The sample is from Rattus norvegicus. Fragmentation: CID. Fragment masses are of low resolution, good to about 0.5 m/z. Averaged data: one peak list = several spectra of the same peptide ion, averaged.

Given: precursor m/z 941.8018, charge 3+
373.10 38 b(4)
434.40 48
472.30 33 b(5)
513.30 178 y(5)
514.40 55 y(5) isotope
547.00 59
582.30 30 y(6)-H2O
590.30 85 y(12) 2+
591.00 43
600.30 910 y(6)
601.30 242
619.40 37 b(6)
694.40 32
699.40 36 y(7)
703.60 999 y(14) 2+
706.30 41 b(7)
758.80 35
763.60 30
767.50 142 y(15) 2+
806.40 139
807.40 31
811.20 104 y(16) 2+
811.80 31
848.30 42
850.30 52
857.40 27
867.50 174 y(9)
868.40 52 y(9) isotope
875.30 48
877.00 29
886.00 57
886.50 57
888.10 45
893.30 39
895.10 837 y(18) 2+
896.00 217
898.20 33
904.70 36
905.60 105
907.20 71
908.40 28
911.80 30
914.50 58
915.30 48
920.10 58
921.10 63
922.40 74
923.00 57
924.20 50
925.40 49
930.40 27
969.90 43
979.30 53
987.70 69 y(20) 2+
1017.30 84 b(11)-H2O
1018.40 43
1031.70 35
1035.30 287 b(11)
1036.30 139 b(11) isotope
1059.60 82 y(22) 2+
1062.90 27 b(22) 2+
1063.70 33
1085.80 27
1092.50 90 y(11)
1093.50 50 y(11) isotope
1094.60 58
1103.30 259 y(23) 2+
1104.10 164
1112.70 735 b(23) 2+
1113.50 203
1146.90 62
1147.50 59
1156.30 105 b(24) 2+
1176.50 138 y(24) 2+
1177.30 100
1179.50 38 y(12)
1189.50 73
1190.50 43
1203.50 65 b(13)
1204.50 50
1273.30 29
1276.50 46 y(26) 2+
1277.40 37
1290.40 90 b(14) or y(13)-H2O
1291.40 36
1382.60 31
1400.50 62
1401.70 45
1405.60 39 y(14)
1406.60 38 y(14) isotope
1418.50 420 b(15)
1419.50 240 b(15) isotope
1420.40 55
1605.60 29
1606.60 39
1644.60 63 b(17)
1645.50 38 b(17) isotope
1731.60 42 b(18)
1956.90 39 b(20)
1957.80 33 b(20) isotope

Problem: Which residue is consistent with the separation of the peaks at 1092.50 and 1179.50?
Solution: The separation is 87.00, consistent with serine (S) at residue mass 87.03.

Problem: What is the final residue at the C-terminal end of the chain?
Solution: Residue: arginine (R).

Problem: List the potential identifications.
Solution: GLTTVFSGSGQPASQPESPQPAVSPGPSR (firm, 99%)

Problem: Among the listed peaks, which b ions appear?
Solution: b4, b5, b6, b7, b11, b13, b15, b17, b18, b20, b22, b23 and b24.

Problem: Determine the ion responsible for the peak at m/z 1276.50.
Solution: Peak at m/z 1276.50, assigned y(26) 2+: the last 26 residues (TVFSGSGQPASQPESPQPAVSPGPSR), charge 2+.

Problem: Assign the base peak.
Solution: What appears at m/z 703.60 is y(14) 2+, namely the last 14 residues (PESPQPAVSPGPSR), charge 2+.

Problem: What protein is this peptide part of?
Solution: Espin (Espn, Q63618), residues 657 to 685.